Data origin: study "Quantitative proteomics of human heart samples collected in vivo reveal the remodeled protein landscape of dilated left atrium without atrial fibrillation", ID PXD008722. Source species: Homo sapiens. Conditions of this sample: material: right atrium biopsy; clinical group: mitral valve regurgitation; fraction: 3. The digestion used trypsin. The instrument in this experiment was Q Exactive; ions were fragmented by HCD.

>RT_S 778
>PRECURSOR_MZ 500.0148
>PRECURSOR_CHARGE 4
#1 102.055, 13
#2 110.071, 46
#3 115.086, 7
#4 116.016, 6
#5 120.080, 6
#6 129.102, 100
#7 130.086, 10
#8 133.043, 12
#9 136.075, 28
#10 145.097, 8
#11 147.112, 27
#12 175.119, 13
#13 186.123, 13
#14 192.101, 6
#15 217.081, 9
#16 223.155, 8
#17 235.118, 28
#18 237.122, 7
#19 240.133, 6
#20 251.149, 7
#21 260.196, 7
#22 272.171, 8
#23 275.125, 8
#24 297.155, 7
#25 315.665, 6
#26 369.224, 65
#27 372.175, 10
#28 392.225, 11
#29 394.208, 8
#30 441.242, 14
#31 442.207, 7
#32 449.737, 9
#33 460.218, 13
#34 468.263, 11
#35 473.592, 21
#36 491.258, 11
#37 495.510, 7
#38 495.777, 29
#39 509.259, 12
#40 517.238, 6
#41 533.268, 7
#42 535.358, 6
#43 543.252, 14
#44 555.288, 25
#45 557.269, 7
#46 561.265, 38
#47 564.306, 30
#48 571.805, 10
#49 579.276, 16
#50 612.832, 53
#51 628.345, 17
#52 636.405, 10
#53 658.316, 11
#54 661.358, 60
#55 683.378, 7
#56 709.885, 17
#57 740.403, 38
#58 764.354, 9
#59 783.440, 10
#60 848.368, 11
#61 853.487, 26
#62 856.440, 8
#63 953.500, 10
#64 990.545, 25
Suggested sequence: EGKYTPPPHHIGKGEPRP
P(correct): 99%
Theoretical neutral mass: 1996.0279 Da; Precursor error: +1.1 ppm; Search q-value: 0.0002
Peak assignments:
272.171 → y2 +RP
369.224 → y3 +P
555.288 → y5 +GE
683.378 → y6 +K
740.403 → y7 +G
853.487 → y8 +I
990.545 → y9 +H
495.777 → y9(2+)
564.306 → y10(2+) +H
612.832 → y11(2+) +P
661.358 → y12(2+) +P
441.242 → y12(3+)
709.885 → y13(2+) +P
473.592 → y13(3+)
579.276 → b5
297.155 → b3-H2O
460.218 → b4-H2O
561.265 → b5-H2O
658.316 → b6-H2O
102.055 → a1
495.510 → precursor-H2O(4+)
186.123 → internal-GK
223.155 → internal-HI-CO
235.118 → internal-PH
251.149 → internal-HI
275.125 → internal-HH
372.175 → internal-PHH
110.071 → imm(H)
136.075 → imm(Y)